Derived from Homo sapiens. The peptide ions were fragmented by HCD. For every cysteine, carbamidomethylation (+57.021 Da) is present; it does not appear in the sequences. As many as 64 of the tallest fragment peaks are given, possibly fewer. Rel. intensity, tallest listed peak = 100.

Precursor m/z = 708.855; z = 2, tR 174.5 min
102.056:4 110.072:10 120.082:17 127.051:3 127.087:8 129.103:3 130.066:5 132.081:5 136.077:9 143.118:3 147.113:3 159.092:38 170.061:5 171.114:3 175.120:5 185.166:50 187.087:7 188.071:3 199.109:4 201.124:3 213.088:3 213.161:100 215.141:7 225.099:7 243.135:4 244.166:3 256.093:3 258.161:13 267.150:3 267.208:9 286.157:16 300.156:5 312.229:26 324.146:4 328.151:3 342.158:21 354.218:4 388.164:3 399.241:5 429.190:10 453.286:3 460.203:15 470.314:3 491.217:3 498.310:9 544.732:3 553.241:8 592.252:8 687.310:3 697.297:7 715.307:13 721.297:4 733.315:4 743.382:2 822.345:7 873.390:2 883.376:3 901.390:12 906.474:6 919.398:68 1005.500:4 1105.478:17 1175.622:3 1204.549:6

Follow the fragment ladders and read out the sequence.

Neutral mass 1415.695 Da (precursor m/z 708.855, 2+).

y series (read from the C-terminus; start 19.018, water plus a proton):
y2 342.158: +323.140 = a gap consistent with H + W
y3 429.190: +87.032 = S
y4 592.252: +163.062 = Y
y5 721.297: +129.045 = E
y6 822.345: +101.048 = T
y7 919.398: +97.053 = P
y8 1105.478: +186.080 = W
y9 1204.549: +99.071 = V
From the last y ion to the intact peptide (MH+): 212.15 = a gap consistent with L/I + V

With a proton (1.007) as the starting point, the b ladder from the N-terminus reads:
b2 213.161: +212.154 = a gap consistent with L/I + V
b3 312.229: +99.068 = V
b4 498.310: +186.081 = W

These singly charged ions give only part of the sequence: <gap 212.154>VWPTEYS<gap 323.140>.

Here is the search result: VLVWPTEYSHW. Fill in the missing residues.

212.154 Da is VL, whose residues add up to 212.152.
323.140 Da is HW, whose residues add up to 323.138.
Total: 1415.687 Da calculated, 1415.695 Da from the precursor.

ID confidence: confident, 99%
Assignments: y2 342.158, y3 429.190, y4 592.252, y5 721.297, y6 822.345, y7 919.398, y7 2+ 460.203, y8 1105.478, y8 2+ 553.241, y9 1204.549, b2 213.161, b3 312.229, b4 498.310, y1-H2O 187.087, y2-H2O 324.146, y7-H2O 901.390, a2 185.166, a4 470.314, internal-PT-CO 171.114, internal-PT 199.109, internal-SH 225.099, internal-VW-CO 258.161, internal-VW 286.157, internal-PTE 328.151, internal-YSH 388.164, internal-LVW 399.241, internal-PTEY 491.217, internal-PTEYSH 715.307, immonium E 102.056, immonium H 110.072, immonium Y 136.077, immonium W 159.092